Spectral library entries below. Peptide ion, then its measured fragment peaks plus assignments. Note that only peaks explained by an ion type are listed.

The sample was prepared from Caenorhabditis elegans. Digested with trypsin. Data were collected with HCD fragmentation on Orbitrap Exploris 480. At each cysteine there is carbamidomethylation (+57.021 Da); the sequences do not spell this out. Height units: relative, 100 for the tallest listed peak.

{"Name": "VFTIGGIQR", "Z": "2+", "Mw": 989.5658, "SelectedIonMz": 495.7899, "mz_array": [120.080, 175.118, 187.144, 197.128, 215.138, 219.148, 247.143, 303.175, 330.180, 348.192, 437.249, 473.284, 530.302, 643.383, 744.433, 873.493, 891.495], "intensity_array": [65, 14, 16, 8, 5, 65, 33, 7, 17, 11, 12, 13, 75, 37, 100, 7, 13], "annotation": ["F immonium", "y_1", "int TI-CO", "int TI-H2O", "int TI", "a_2", "b_2", "y_2", "b_3-H2O", "b_3", "y_8-H2O(2+)", "y_4", "y_5", "y_6", "y_7", "y_8-H2O", "y_8"]}
Match confidence: firm

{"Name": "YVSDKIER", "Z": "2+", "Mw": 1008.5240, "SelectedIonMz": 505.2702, "mz_array": [136.075, 158.092, 175.118, 235.143, 263.137, 374.199, 417.245, 423.736, 496.258, 496.761, 545.338, 660.362, 747.396, 846.464], "intensity_array": [72, 5, 43, 71, 17, 29, 9, 19, 14, 14, 20, 12, 100, 12], "annotation": ["Y immonium", "y_1-NH3", "y_1", "a_2", "b_2", "y_6(2+)", "y_3", "y_7(2+)", "p-H2O(2+)", "p-H2O(2+) 13C", "y_4", "y_5", "y_6", "y_7"]}
Match confidence: firm